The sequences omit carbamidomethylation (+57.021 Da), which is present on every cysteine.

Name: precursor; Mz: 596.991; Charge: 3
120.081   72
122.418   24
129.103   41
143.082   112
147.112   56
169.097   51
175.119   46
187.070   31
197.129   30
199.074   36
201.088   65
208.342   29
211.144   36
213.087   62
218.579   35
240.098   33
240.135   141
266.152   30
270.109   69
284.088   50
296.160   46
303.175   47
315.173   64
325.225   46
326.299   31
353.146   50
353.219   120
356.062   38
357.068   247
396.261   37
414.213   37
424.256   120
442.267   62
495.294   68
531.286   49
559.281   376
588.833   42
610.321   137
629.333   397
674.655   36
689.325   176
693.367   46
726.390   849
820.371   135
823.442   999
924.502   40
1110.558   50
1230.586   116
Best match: AALPAALAADTPPPAATNR
Chance of being right: 0.98
PTMs: none
Elemental formula: C78H129N23O25
Theoretical neutral mass: 1787.9530 Da
Protein match: Uncharacterized protein LOC113494256 (LOC113494256, A0A7E5VJD6)
Species: Trichoplusia ni
Annotated peaks: y8 = 823.44; y7 = 726.39; y6 = 629.33; PAA internal = 240.14; b5 = 424.26; b4 = 353.22; b2 = 143.08; b6 = 495.29; y6++ = 315.17; PA internal = 169.10; y11 = 1110.56; y1 = 175.12; TPP internal = 296.16; a4 = 325.23; y9 = 924.50; a5 = 396.26; LP internal = 211.14; AD internal = 187.07; PPA internal = 266.15

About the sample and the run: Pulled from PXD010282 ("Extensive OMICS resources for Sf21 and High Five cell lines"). Organisms in this study: Spodoptera frugiperda and Trichoplusia ni. Sample details: strain: High Five; material: cells; extract: tryptic peptides, high pH reversed-phase prefractionated; method: MaxQuant Andromeda peak list, HCD FTMS. Digestion was done with trypsin. Charge deconvolution was applied to those fragments whose charge was readable.